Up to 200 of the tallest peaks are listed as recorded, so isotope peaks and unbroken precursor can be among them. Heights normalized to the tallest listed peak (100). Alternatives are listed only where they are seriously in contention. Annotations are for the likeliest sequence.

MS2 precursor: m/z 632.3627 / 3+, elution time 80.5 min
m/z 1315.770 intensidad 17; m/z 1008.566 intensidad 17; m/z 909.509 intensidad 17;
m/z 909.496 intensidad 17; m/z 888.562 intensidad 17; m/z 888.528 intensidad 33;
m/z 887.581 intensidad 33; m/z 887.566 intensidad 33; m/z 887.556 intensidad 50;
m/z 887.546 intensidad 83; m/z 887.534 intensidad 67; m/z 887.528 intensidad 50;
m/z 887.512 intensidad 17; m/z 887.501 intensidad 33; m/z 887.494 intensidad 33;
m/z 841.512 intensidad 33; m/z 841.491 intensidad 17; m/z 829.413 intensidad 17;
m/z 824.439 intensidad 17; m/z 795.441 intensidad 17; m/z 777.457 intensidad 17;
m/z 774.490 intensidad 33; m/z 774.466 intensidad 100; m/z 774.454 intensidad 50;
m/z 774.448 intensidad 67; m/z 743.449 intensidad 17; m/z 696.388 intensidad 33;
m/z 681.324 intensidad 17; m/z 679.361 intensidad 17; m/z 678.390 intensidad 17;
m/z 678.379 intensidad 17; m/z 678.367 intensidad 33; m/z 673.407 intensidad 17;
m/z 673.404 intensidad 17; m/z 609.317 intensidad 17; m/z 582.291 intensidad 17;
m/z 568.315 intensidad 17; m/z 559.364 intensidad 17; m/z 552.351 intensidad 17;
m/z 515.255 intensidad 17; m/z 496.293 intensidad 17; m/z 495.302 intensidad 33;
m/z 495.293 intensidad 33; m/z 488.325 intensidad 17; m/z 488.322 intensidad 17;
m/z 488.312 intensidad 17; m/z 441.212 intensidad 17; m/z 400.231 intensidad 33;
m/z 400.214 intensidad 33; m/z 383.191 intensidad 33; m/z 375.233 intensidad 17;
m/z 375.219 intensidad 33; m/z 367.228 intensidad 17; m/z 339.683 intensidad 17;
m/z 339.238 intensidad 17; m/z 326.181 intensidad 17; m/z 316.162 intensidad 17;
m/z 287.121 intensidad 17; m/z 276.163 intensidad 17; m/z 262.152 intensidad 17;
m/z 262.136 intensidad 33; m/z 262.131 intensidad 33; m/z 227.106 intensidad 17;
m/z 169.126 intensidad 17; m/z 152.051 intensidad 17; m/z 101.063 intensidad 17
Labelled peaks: y7 774.448, y2 262.136, y3 375.219, y4 488.312, y6 673.404, y17^2 841.491, y8 887.512, b11 909.496, b12 1008.566
Call: GGVPVGIGANSVITNAIIDK, fairly confident
Precursor mass error: +7.3 ppm
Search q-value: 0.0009
Taxon: Chlamydomonas reinhardtii
Observed mass: 1894.066 Da

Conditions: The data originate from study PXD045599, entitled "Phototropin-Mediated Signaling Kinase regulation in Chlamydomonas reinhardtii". The sample was prepared from Chlamydomonas reinhardtii. Digestion protease: trypsin. The peptides were measured on TripleTOF 5600.